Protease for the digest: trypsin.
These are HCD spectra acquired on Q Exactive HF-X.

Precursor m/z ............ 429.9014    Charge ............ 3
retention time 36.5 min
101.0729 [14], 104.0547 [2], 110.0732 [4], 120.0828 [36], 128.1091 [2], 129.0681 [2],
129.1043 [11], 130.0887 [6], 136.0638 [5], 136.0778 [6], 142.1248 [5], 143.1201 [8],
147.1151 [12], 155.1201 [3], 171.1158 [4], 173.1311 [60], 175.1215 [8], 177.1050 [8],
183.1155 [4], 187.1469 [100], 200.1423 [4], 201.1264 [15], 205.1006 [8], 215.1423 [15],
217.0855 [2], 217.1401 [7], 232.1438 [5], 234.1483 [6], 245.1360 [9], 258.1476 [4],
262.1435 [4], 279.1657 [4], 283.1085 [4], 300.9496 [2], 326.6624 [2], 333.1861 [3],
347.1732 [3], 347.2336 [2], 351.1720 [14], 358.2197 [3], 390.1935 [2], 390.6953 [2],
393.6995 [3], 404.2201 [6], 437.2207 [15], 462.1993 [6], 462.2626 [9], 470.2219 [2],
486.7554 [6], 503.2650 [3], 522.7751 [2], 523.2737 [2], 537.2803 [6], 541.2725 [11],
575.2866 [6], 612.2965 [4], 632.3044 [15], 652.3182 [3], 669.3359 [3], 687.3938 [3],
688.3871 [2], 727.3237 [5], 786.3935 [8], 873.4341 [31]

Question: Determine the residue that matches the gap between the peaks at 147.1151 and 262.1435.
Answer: The difference is 115.0284, which corresponds to aspartate (D), residue mass 115.0269.

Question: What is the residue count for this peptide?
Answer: Its length is 12 residues.

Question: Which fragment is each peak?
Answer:
- y1 +K, 147.1151
- y2 +D, 262.1435
- y4 +AA, 404.2201
- y6 +QH, 669.3359
- y8 +GF, 873.4341
- y8²⁺, 437.2207
- y9²⁺ +V, 486.7554
- y10²⁺ +T, 537.2803
- b2 +TI, 215.1423
- y1-H2O, 129.1043
- y1-NH3, 130.0887
- y5-H2O, 523.2737
- y6-NH3, 652.3182
- y6-NH3²⁺, 326.6624
- a2, 187.1469
- int TV-CO, 173.1311
- int GF-CO, 177.1050
- int TV-H2O, 183.1155
- int TV, 201.1264
- int GF, 205.1006
- int TVG, 258.1476
- int GFQH, 470.2219
- Q immonium, 101.0729
- H immonium, 110.0732
- F immonium, 120.0828

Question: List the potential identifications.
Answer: TITVGFQHAADK (prob. 99%)